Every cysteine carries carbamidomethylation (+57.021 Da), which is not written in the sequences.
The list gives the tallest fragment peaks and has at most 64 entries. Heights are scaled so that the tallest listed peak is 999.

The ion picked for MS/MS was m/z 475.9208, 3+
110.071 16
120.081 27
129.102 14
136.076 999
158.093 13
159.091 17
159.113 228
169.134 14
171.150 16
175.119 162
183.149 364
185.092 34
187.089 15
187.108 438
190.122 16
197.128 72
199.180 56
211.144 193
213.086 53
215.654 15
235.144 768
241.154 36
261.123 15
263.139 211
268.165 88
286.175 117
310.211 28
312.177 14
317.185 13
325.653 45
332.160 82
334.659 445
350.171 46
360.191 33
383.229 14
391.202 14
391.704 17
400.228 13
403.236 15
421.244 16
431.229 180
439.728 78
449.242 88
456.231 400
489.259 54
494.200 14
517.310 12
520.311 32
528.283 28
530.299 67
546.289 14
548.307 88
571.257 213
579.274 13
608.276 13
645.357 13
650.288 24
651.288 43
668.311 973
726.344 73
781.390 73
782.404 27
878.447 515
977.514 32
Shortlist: {"YVSVVPLPDGSHR": "99%"}
Monoisotopic mass: 1424.7412 Da | Error: -0.4 ppm | Backbone bonds with an ion: 10 of 12 | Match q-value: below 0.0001 | Protein: Uncharacterized protein (FRAAL3801, Q0RJ68) | Location: 233-245 | Order not shown by the fragments: Y1-V2, G10-S11
Assigned peaks: 110.071 [imm H], 136.076 [imm Y], 158.093 [y1-NH3], 159.113 [int(VS-CO)], 169.134 [int(VP-CO)], 175.119 [y1], 183.149 [int(PL-CO)], 185.092 [int(PD-CO)], 187.108 [int(VS)], 197.128 [int(VP)], 211.144 [int(PL)], 213.086 [int(PD)], 235.144 [a2], 263.139 [b2], 268.165 [int(VSV-H2O)], 286.175 [int(VSV)], 310.211 [int(VPL)], 312.177 [y2], 325.653 [y6-H2O 2+], 332.160 [b3-H2O], 334.659 [y6 2+], 350.171 [b3], 383.229 [int(SVVP)], 391.202 [y7 2+], 421.244 [a4], 431.229 [b4-H2O], 439.728 [y8 2+], 449.242 [b4], 456.231 [y4], 489.259 [y9 2+], 494.200 [int(PDGSH)], 520.311 [a5], 530.299 [b5-H2O], 548.307 [b5], 571.257 [y5], 645.357 [b6], 651.288 [y6-NH3], 668.311 [y6], 781.390 [y7], 878.447 [y8], 977.514 [y9]

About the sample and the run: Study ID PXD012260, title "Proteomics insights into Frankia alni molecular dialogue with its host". This one is from Frankia alni ACN14a. Peptides were generated by digestion with trypsin. Data were collected on Q Exactive.